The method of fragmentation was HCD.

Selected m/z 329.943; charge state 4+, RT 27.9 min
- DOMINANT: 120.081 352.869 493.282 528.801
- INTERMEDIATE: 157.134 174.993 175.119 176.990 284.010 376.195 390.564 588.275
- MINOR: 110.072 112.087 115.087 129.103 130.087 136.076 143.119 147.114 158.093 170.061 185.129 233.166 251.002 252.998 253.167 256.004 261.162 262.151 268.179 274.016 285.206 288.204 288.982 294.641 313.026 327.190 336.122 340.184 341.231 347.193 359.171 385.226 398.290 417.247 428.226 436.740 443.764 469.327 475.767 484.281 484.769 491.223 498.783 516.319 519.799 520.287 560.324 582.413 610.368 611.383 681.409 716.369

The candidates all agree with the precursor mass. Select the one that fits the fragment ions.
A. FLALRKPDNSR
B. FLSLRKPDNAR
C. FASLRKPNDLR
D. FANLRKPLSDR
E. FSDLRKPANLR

Option A. b and y ions matched: 13 for A, 5 for B, 3 for C, 2 for D and 3 for E.

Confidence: 99%
Peak identities: y(1) 175.119, y(2) 262.151, y(3) 376.195, y(4) 491.223, y(5) 588.275, y(5)(2+) 294.641, y(6) 716.369, y(7)(2+) 436.740, y(8)(2+) 493.282, y(9)(2+) 528.801, y(9)(3+) 352.869, y(10)(3+) 390.564, b(2) 261.162, y(1)-NH3 158.093, y(3)-NH3 359.171, y(7)-NH3(2+) 428.226, y(8)-H2O(2+) 484.281, y(8)-NH3(2+) 484.769, y(9)-NH3(2+) 520.287, a(2) 233.166, internal LA-CO 157.134, internal LA 185.129, internal RK 285.206, internal ALR 341.231, internal LRK 398.290, internal ALRK 469.327, imm(R-NH3) 112.087, imm(F) 120.081